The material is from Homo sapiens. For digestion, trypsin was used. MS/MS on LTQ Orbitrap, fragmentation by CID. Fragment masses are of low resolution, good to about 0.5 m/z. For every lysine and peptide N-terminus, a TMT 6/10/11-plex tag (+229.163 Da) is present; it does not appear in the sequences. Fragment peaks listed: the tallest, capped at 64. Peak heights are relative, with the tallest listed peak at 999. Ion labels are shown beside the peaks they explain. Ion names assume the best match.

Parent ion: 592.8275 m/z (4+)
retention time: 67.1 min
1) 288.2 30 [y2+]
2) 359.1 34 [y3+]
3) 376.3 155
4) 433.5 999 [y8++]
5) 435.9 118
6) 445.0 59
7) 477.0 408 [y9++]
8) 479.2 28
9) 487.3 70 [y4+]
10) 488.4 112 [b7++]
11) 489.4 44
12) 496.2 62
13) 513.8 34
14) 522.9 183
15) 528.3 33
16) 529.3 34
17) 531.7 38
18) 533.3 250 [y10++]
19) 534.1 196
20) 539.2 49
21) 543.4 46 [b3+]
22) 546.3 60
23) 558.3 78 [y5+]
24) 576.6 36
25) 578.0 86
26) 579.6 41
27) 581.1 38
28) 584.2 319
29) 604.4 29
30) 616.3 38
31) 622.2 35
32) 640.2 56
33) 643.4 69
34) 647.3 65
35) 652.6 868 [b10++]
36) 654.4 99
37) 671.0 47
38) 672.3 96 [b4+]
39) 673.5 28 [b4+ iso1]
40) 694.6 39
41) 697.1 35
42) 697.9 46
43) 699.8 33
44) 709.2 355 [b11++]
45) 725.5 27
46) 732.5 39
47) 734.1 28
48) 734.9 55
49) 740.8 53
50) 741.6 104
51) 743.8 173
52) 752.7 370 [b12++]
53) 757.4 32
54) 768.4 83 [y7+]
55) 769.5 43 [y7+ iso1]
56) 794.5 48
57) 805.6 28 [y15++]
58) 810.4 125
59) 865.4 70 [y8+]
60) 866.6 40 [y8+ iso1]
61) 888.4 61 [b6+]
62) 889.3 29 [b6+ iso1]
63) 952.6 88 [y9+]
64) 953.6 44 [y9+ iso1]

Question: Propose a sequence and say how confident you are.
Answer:
* ALEESESSQLISPPLAQAIR, confident, 99%

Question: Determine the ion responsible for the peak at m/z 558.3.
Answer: m/z 558.3 is due to y5+, that is, the last 5 residues (AQAIR), charge 1+.

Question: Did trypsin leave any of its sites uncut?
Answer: None present.

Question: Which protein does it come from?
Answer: Lamina-associated polypeptide 2, isoform alpha (TMPO, P42166), residues 359 to 378.